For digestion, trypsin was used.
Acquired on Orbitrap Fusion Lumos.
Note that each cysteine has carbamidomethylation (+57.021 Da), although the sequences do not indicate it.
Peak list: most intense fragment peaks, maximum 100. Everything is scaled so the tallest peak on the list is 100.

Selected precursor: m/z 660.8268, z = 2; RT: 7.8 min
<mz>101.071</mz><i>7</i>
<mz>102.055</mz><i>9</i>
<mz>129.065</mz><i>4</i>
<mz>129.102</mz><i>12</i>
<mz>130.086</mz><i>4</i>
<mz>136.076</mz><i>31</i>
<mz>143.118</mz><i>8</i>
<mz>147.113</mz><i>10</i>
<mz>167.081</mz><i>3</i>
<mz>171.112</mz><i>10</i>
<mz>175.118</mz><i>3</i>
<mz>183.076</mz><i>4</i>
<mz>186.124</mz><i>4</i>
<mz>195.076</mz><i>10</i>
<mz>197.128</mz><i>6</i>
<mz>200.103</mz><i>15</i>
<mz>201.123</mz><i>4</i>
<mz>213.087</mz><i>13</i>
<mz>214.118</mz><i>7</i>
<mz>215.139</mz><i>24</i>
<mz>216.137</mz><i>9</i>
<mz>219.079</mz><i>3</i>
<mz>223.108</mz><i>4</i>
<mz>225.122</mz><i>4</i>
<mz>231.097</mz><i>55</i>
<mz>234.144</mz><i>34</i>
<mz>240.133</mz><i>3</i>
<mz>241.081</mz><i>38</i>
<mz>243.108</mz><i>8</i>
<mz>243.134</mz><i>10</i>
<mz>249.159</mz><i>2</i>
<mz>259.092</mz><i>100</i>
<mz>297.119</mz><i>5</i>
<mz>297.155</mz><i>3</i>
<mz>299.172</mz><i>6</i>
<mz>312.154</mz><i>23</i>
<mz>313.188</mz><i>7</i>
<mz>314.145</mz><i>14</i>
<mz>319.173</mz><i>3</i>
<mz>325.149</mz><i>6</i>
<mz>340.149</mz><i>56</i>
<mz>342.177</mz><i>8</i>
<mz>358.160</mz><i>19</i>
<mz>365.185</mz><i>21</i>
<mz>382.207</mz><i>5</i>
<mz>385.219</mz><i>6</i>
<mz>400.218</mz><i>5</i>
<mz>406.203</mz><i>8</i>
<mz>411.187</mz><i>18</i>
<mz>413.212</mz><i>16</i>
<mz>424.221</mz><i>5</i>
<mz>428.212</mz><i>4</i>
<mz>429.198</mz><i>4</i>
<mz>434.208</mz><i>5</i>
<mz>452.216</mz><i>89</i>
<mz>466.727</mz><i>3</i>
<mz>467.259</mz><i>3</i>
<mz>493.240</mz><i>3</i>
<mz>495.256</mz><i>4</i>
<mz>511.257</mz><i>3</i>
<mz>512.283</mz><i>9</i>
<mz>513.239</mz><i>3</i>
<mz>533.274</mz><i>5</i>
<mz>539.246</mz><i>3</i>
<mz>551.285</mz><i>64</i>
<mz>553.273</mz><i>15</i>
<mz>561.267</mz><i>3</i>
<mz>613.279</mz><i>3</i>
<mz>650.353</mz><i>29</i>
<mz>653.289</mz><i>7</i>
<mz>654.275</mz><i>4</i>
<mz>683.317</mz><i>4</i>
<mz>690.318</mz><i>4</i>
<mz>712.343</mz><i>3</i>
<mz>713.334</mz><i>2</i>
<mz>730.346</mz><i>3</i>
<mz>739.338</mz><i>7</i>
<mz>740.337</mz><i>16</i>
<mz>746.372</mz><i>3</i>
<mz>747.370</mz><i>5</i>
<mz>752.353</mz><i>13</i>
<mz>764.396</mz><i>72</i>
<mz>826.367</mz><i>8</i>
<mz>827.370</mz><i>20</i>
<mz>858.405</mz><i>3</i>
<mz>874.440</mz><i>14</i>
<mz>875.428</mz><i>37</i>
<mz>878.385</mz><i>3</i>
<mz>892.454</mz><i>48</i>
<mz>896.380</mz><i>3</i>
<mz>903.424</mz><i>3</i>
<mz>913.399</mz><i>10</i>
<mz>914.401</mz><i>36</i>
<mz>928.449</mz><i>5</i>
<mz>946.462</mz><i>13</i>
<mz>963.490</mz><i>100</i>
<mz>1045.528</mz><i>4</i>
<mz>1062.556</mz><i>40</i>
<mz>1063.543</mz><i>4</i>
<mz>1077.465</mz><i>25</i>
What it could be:
1. EEVAQNVVSMSK [confident, 99%]
Mods: none; Molecular formula: C54H93N15O21S; Theoretical neutral mass: 1319.6391 Da; Precursor mass error: -0.1 ppm; Matched intensity: 73%; Cleavages seen: 10 of 11; Neutral mass: 1319.639 Da
Peak assignments:
- 101.071: Imm-Q
- 102.055: a1
- 129.102: y1-H2O
- 130.086: y1-NH3
- 143.118: int. VA-CO
- 147.113: y1
- 171.112: int. VA
- 186.124: int. NV-CO
- 200.103: int. AQ
- 214.118: int. NV
- 216.137: y2-H2O
- 219.079: int. SM
- 231.097: a2
- 234.144: y2
- 241.081: b2-H2O
- 243.108: int. QN
- 259.092: b2
- 299.172: int. VAQ
- 313.188: int. NVV
- 314.145: int. AQN
- 340.149: b3-H2O
- 342.177: int. QNV
- 358.160: b3
- 365.185: y3
- 400.218: int. NVVS
- 411.187: b4-H2O
- 413.212: int. VAQN
- 428.212: int. EVAQ
- 429.198: b4
- 434.208: y4-H2O
- 452.216: y4
- 533.274: y5-H2O
- 539.246: b5-H2O
- 551.285: y5
- 650.353: y6
- 653.289: b6-H2O
- 654.275: b6-NH3
- 747.370: y7-NH3
- 752.353: b7-H2O
- 764.396: y7
- 874.440: y8-H2O
- 875.428: y8-NH3
- 892.454: y8
- 946.462: y9-NH3
- 963.490: y9
- 1045.528: y10-NH3
- 1062.556: y10